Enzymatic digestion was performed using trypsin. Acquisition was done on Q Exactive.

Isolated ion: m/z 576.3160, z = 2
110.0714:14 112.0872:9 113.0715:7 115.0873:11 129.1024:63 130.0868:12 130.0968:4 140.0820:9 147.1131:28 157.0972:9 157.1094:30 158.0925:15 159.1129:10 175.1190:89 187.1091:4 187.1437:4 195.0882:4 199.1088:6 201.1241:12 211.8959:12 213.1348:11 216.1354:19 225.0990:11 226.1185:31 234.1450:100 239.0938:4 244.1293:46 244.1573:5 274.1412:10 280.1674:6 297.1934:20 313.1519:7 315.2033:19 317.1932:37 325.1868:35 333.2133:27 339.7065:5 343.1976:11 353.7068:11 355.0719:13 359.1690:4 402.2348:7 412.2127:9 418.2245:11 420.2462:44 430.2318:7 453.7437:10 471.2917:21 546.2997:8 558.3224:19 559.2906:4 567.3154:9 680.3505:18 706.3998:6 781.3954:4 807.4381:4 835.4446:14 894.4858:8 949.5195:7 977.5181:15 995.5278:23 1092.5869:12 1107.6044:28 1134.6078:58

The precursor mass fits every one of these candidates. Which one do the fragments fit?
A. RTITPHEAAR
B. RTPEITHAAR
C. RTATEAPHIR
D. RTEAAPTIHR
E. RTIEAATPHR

Choose A, RTITPHEAAR. b and y ions that find a matching peak: 12 for A, 8 for B, 5 for C, 4 for D and 5 for E.

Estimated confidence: high
Peaks accounted for:
- 110.0714: H immonium
- 112.0872: R-NH3 immonium
- 157.1094: y1-H2O
- 158.0925: y1-NH3
- 175.1190: y1
- 317.1932: y3
- 353.7068: b6²⁺
- 418.2245: b7²⁺
- 453.7437: b8²⁺
- 567.3154: p-H2O²⁺
- 680.3505: y6
- 706.3998: b6
- 781.3954: y7
- 835.4446: b7
- 894.4858: y8
- 949.5195: a9
- 977.5181: b9
- 995.5278: y9